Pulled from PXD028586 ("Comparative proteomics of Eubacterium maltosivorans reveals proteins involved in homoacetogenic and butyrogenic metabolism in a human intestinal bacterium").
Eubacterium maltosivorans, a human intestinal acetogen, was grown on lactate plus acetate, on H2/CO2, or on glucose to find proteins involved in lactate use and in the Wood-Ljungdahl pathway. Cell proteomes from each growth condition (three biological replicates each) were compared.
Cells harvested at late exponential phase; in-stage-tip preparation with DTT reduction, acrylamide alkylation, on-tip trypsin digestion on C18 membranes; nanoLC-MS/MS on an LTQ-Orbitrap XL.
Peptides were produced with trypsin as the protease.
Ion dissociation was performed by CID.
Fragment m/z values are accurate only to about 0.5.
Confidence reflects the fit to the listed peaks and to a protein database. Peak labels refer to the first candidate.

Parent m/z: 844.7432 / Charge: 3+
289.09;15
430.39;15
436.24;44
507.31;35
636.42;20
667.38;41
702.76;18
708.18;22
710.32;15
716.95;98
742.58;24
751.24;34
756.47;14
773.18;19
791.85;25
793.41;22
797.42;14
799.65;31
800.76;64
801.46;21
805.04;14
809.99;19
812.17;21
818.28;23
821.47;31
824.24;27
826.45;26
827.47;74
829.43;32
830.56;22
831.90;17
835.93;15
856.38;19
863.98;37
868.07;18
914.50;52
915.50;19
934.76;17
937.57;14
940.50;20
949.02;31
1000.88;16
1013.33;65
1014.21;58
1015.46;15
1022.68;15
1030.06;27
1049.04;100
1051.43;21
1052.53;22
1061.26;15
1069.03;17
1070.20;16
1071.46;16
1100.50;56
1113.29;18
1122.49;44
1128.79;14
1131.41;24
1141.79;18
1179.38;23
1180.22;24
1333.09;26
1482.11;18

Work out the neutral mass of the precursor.
(m/z − 1.00728) × 3 = 2531.208 Da.

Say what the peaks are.
1049.04: b20^2
716.95: b14^2
1013.33: b19^2 or y8
1100.50: y9
914.50: y7
1122.49: b21^2
436.24: y3
667.38: b13^2
507.31: y4
949.02: b18^2
636.42: y5
915.50: y7 iso1
856.38: b8
809.99: b16^2
289.09: y2
937.57: y17-18^2
756.47: y14-18^2

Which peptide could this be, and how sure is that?
NQAVLDKSFEGSGVSVDYEAFNR
Posterior probability: 99%

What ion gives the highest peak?
m/z 1049.04: b20^2, the first 20 residues (NQAVLDKSFEGSGVSVDYEA), charge 2+.

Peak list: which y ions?
y2, y3, y4, y5, y7 and y9.